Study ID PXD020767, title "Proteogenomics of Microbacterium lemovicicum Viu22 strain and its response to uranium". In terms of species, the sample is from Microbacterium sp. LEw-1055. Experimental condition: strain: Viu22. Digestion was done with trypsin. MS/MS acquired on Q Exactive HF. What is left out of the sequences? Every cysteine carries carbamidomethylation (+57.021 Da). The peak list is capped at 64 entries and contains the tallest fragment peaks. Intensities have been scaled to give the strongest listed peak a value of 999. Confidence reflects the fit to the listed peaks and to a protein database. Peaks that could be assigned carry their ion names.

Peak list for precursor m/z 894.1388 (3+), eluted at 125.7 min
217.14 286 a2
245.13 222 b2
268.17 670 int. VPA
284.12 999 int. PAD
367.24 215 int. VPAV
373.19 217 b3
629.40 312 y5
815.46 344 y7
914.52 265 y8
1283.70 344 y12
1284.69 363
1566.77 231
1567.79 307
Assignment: MIQFEVPAVVPADPSANVADLLVER - 0.90
PTMs: none | Share of listed intensity explained: 81% | Neutral mass: 2679.395 Da